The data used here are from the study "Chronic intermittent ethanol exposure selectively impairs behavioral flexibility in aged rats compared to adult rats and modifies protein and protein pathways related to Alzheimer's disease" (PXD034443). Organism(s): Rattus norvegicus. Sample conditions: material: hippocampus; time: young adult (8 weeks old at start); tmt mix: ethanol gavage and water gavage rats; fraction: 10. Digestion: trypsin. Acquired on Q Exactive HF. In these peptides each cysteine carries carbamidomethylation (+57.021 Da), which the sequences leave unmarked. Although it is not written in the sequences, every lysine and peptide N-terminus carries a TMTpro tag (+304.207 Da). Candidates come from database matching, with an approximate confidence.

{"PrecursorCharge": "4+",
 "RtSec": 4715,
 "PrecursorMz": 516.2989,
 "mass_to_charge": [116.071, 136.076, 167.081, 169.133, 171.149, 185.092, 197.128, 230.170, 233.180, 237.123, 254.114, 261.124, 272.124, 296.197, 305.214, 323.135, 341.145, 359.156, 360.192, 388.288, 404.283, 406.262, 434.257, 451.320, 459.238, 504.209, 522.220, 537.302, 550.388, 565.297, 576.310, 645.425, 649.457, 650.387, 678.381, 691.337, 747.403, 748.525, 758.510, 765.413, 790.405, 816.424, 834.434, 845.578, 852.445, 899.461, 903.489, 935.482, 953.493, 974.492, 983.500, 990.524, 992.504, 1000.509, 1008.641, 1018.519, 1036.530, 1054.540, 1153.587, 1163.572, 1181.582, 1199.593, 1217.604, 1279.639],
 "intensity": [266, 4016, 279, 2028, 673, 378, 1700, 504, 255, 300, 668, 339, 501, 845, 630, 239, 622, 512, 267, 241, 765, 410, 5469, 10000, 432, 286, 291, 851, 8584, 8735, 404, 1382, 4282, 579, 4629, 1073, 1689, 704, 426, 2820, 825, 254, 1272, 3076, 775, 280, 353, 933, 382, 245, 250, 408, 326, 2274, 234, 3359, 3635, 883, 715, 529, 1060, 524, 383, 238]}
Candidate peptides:
1) EMLSSTTYPVVVK	0.99
PTMs: only the fixed ones; Molecular formula: C81[13C]14H158N16[15N]4O27S; Share of listed intensity explained: 77%; Bond coverage: 12 of 12; From protein: Synapsin-1 (Syn1, P09951); Position in protein: 257-269; Measured neutral mass: 2061.166 Da
Annotated peaks:
136.076 immonium Y
169.133 int(PV-28)
197.128 int(PV)
261.124 int(YP)
296.197 int(PVV)
305.214 intact tag
360.192 int(YPV)
406.262 a1
434.257 b1
451.320 y1
537.302 a2
550.388 y2
565.297 b2
649.457 y3
650.387 a3
678.381 b3
747.403 b4-18
748.525 y4
765.413 b4
834.434 b5-18
845.578 y5
852.445 b5
935.482 b6-18
953.493 b6
1008.641 y6
1036.530 b7-18
1054.540 b7
1199.593 b8-18
1217.604 b8